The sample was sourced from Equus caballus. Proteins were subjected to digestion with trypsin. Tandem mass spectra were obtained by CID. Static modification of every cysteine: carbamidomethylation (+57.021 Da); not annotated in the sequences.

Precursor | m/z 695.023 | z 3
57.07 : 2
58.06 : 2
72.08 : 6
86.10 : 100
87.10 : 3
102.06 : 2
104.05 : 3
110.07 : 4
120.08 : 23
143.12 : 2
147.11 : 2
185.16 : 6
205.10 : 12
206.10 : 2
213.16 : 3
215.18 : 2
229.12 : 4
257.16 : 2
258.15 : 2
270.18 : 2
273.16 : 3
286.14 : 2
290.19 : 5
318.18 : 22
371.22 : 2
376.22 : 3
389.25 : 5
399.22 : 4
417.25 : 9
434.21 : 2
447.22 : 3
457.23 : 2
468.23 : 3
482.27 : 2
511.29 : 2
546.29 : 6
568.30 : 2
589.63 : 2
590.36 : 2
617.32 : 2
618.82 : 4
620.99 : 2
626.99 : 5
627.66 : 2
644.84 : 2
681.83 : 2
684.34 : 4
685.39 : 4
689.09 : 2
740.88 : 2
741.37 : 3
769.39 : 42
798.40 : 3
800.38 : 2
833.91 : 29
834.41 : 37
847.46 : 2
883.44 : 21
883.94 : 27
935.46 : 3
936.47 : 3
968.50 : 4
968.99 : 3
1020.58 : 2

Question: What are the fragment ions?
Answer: 72.08: imm. V, 86.10: imm. L/I, 102.06: imm. E, 104.05: imm. M, 110.07: imm. H, 120.08: imm. F, 147.11: y1, 185.16: internal IV-CO, 205.10: b2, 206.10: b2 isotope, 213.16: internal IV, 229.12: internal VE, 258.15: y2-NH3, 286.14: internal VEG, 290.19: a3, 318.18: b3, 376.22: y3, 389.25: a4, 399.22: internal GIVE, 417.25: b4, 468.23: y8++, 546.29: b5, 618.82: y11++, 626.99: y17+++, 684.34: y12++, 740.88: y13++, 769.39: y14++, 798.40: y7, 833.91: y15++, 834.41: y15++ isotope, 883.44: y16++, 883.94: y16++ isotope, 935.46: y8, 936.47: y8 isotope, 968.50: y18++, 968.99: b18++

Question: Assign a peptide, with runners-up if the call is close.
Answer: FGIVEGLMTTVHSYTATQK
Estimated confidence: almost certain, 99%
Other contenders: none found